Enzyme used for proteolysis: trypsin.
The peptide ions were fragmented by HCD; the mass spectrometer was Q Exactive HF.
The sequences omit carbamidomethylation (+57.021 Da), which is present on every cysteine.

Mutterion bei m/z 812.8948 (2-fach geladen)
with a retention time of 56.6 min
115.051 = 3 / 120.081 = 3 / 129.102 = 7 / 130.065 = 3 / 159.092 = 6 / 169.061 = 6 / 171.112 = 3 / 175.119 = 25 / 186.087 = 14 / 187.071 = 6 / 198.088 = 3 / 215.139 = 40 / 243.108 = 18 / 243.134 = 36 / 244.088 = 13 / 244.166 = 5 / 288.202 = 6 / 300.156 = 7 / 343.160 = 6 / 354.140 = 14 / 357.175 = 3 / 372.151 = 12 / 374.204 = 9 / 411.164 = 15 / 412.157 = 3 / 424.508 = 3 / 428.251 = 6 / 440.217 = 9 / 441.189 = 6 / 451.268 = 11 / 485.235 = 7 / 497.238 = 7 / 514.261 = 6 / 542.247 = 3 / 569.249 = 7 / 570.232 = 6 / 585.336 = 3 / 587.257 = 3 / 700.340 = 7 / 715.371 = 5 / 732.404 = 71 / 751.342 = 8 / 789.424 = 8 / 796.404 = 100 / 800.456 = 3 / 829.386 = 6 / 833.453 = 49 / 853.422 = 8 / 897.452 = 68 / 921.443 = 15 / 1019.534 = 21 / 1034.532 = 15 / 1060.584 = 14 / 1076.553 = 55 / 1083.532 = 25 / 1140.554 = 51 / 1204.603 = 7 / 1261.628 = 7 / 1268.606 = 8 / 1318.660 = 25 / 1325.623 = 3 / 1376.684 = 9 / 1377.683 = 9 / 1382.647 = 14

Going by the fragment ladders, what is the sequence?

The precursor's neutral mass is 1623.775 Da, given m/z 812.8948 and charge 2+.

With water plus a proton (19.018) as the starting point, the y ladder from the C-terminus reads:
y1 175.119: +156.101 = R
y2 288.202: +113.083 = L/I
y3 451.268: +163.066 = Y
y(n) 796.404: +345.136 = an open gap
y(n) 897.452: +101.048 = T
y(n) 1083.532: +186.080 = W
y(n) 1140.554: +57.022 = G
y(n) 1268.606: +128.052 = Q
y(n) 1325.623: +57.017 = G
y(n) 1382.647: +57.024 = G
Beyond the last y ion, up to the whole peptide (MH+): 242.14 = maybe E + L/I, or K + N; order not shown

b ladder (N-terminus first), start = proton (1.007):
b2 243.134: +242.127 = maybe E + L/I, or K + N; order not shown
b3 300.156: +57.022 = G
b4 357.175: +57.019 = G
b5 485.235: +128.060 = Q
b(n) 829.386: +344.151 = an open gap

That gives {242.127}GGQGWT{345.136}YLR; these steps do not settle the rest. L is written for L/I.

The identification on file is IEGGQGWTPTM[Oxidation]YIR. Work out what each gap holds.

IE weighs 242.127, for the gap of 242.127.
PTM[Oxidation] weighs 345.136, for the gap of 345.136.
The whole peptide comes to 1623.772 Da, against 1623.775 measured.

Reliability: 0.99
Annotated peaks: {"115.051": "internal GG", "159.092": "imm. W", "169.061": "internal EG-H2O", "175.119": "y1", "186.087": "internal GQ", "187.071": "internal EG", "215.139": "a2", "243.108": "internal GGQ", "243.134": "b2", "288.202": "y2", "300.156": "b3", "357.175": "b4", "372.151": "internal EGGQ", "412.157": "internal TM[Oxidation]Y", "440.217": "y7-H2O²⁺", "451.268": "y3", "485.235": "b5", "732.404": "y6-CH4SO", "796.404": "y6", "829.386": "b8", "833.453": "y7-CH4SO", "897.452": "y7", "1019.534": "y8-CH4SO", "1076.553": "y9-CH4SO", "1083.532": "y8", "1140.554": "y9", "1261.628": "y11-CH4SO", "1268.606": "y10", "1318.660": "y12-CH4SO", "1325.623": "y11", "1382.647": "y12"}